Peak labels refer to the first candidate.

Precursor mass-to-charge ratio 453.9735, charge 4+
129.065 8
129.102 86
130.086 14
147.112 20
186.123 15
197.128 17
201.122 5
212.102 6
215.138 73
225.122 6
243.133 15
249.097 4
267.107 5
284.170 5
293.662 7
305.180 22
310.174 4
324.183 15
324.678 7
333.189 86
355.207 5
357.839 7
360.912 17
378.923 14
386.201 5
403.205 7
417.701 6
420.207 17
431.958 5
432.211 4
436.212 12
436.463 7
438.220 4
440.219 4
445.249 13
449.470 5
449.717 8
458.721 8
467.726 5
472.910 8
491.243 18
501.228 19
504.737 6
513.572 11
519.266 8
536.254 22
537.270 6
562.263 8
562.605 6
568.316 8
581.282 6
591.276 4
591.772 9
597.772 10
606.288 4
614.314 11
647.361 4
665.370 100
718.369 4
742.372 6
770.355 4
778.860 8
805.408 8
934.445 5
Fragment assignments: y1-18 at 129.102, y3 at 305.180, y10^2 at 536.254, y1 at 147.112, b5 at 501.228, y5 at 491.243, y4 at 420.207, y1-17 at 130.086, y16^4 at 436.212, b6 at 614.314, b11^2 at 597.772, y11-17^2 at 591.772, y8 at 805.408, y9-18^2 at 458.721, prec-17^4 at 449.717, y14^2 at 778.860, b2 at 129.065, y16^4 iso1 at 436.463, y10^3 at 357.839, y8^2 at 403.205, y16^3 at 581.282, b7 at 742.372, b9^2 at 504.737, b4 at 386.201, y9 at 934.445, prec-18^4 at 449.470, y9^2 at 467.726, y14-17^2 at 770.355, y11-18^2 at 591.276, y6^2 at 310.174, b8^2 at 440.219, y12^3 at 438.220
Top hit: AGKEDIQHEADKAN[Deamidated]GTK
Assignment confidence: secure, 99%
Mods: deamidation on N14 | Calculated mass: 1811.8650 Da | Error: -0.0 ppm | Backbone bonds with an ion: 14 of 16 | Precursor neutral mass: 1811.865 Da | Order taken from the database: A10-D11, G15-T16

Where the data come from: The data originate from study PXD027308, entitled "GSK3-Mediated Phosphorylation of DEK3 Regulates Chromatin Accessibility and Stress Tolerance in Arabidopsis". Species sampled: Arabidopsis thaliana. Sample conditions: material: seedling nuclei; time: 10 days old; genotype: DEK3 T313A-GFP (phospho-null); treatment: GFP immunoprecipitation; extract: anti-GFP pull-down of cross-linked nuclear extract. Enzyme used for proteolysis: trypsin. Mass spectrometer Q Exactive, fragmentation HCD.